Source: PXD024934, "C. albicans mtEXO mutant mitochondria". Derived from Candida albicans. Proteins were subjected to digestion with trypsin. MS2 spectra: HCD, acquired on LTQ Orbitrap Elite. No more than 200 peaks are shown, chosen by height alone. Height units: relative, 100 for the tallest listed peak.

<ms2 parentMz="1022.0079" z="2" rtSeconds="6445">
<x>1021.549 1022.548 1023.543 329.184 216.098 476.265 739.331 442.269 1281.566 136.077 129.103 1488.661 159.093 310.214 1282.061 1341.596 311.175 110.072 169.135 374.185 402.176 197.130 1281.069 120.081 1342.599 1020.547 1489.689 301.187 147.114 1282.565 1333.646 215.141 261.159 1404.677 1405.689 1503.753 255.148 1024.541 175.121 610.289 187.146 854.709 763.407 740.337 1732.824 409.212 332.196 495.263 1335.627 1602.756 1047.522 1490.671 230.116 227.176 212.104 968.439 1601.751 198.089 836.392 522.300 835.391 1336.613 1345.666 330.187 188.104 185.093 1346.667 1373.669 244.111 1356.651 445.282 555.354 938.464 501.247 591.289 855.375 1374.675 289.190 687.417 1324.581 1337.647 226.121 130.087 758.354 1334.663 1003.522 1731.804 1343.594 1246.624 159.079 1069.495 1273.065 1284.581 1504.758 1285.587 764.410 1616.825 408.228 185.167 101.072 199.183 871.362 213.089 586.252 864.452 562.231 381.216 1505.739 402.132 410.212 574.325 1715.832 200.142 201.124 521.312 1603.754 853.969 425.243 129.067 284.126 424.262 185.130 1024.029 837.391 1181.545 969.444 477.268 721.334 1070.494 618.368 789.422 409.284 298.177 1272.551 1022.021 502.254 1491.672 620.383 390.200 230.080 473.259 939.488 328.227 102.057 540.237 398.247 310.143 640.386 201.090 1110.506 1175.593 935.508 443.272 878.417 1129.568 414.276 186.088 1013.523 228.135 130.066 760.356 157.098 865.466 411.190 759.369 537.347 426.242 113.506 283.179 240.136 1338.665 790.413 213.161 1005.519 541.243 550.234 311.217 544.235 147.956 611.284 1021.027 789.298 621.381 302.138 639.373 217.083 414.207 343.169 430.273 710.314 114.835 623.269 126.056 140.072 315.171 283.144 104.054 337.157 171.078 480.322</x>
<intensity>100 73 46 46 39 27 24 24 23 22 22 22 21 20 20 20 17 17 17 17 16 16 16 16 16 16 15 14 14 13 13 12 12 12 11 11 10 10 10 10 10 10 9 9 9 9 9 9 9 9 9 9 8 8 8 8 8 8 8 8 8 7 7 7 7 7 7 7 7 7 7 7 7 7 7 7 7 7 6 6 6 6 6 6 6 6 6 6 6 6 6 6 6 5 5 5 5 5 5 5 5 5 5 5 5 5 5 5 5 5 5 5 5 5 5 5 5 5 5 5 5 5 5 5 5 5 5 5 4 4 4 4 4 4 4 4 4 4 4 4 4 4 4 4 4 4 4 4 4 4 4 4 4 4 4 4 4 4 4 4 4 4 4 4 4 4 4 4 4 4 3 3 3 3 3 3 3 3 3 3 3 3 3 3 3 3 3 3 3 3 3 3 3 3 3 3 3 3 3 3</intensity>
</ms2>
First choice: NTLLLFGSQTGTAEDYANK
Assignment confidence: 99%
Formula: C89H139N23O32
Calculated monoisotopic mass: 2041.9956 Da
Explained intensity: 31%
Bonds covered: 14 of 18
Organism: Candida albicans
Residues whose order the peaks leave open: N1-T2, S8-Q9, G11-A13
Explained peaks: 147.114 is y1 | 261.159 is y2 | 332.196 is y3 | 495.263 is y4 | 610.289 is y5 | 739.331 is y6 | 968.439 is y9 | 1069.495 is y10 | 1284.581 is y12 | 1341.596 is y13 | 1488.661 is y14 | 1601.751 is y15 | 216.098 is b2 | 329.184 is b3 | 442.269 is b4 | 555.354 is b5 | 129.103 is y1-H2O | 130.087 is y1-NH3 | 315.171 is y3-NH3 | 1324.581 is y13-NH3 | 198.089 is b2-H2O | 311.175 is b3-H2O | 424.262 is b4-H2O | 425.243 is b4-NH3 | 537.347 is b5-H2O | 188.104 is a2 | 301.187 is a3 | 414.276 is a4 | 212.104 is GTA-H2O internal | 230.116 is GTA internal | 284.126 is TAE-H2O internal | 302.138 is TAE internal | 310.214 is TLL-H2O internal | 328.227 is TLL internal | 101.072 is imm. Q | 102.057 is imm. E | 120.081 is imm. F | 136.077 is imm. Y | 311.217 is TLL-H2O internal iso1 | 330.187 is b3 iso1 | 443.272 is b4 iso1 | 740.337 is y6 iso1 | 969.444 is y9 iso1 | 1070.494 is y10 iso1 | 1285.587 is y12 iso1 | 1342.599 is y13 iso1 | 1343.594 is y13 iso2 | 1602.756 is y15 iso1 | 1603.754 is y15 iso2